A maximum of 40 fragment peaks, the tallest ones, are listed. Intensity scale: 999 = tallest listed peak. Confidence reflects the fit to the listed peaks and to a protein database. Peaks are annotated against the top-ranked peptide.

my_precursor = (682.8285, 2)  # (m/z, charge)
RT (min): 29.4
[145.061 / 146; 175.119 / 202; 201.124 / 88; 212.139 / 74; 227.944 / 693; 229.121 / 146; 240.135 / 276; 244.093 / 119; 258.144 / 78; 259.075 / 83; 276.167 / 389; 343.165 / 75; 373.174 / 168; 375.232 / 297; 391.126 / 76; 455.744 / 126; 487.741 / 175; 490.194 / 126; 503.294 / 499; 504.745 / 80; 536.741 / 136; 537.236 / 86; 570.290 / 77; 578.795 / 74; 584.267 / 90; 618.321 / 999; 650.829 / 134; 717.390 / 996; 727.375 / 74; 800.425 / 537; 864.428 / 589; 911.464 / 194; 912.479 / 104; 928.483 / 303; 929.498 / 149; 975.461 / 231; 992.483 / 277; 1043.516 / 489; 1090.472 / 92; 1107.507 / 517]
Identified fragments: y_1 +R at 175.119, y_2 +T at 276.167, y_3 +V at 375.232, y_4 +Q at 503.294, y_5 +D at 618.321, y_6 +V at 717.390, y_7 +M(+15.99) at 864.428, y_8 +Q at 992.483, y_9 +D at 1107.507, b_2 +GS at 145.061, b_3 +L at 258.144, b_4 +D at 373.174, y_7-64 at 800.425, y_8-64 at 928.483, y_8-17 at 975.461, y_8-18^2 at 487.741, y_9-64 at 1043.516, y_9-17 at 1090.472, b_3-18 at 240.135, b_6-64 at 584.267, p-64^2 at 650.829, int(SL) at 201.124, int(LD) at 229.121, int(DQ) at 244.093, int(DQM(+15.99)) at 391.126, int(DQM(+15.99)V) at 490.194
Candidates:
1. GSLDQM(+15.99)VDQVTR, probability 99%
PTMs: oxidation on M6
Precursor mass error: +1.7 ppm
Intensity explained: 80%
Cleavages seen: 10 of 11
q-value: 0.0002
Measured neutral mass: 1363.642 Da

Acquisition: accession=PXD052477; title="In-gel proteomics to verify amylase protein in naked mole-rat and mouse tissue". The study's record names Mus musculus and Heterocephalus glaber. Sample details: extract: in-gel tryptic digest. Digest: trypsin. Recorded with HCD fragmentation (instrument: Orbitrap Exploris 480).